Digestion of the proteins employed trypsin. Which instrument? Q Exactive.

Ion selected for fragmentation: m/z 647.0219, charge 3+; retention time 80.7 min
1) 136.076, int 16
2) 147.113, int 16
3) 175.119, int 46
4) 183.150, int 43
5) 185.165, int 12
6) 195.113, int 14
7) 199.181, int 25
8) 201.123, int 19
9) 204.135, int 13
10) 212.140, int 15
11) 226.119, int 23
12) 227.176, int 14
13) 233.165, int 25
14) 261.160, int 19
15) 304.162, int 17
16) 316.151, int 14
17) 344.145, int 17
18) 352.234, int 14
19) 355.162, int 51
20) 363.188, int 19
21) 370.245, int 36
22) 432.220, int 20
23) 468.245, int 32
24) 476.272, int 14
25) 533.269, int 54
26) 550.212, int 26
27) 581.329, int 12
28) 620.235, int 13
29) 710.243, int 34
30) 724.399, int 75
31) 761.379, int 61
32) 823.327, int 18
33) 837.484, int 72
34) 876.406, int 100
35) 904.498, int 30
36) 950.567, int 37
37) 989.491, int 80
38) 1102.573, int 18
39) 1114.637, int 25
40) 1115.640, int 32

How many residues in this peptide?
The peptide has 16 residues.

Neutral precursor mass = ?
It comes to 1938.044 Da, via (m/z − 1.00728) × 3.

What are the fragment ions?
  175.119 y1 +R
  304.162 y2 +E
  432.220 y3 +Q
  533.269 y4 +T
  761.379 y6 +DL
  876.406 y7 +D
  989.491 y8 +I
  1102.573 y9 +I
  370.245 b3 +KLQ
  724.399 b6 +PQE
  837.484 b7 +I
  950.567 b8 +I
  352.234 b3-H2O
  581.329 b10-NH3++
  199.181 int(II-CO)
  226.119 int(QP)
  227.176 int(II)
  344.145 int(IDD)
  355.162 int(PQE)
  468.245 int(PQEI)

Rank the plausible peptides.
KLQPQEIIIDDLTQER
Match confidence: confident, 99%

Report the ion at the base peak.
Assignment for m/z 876.406: y7, i.e. the last 7 residues (DDLTQER), charge 1+.

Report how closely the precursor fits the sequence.
Calc. m/z 647.0213, error +0.9 ppm.

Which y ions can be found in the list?
y1, y2, y3, y4, y6, y7, y8 and y9.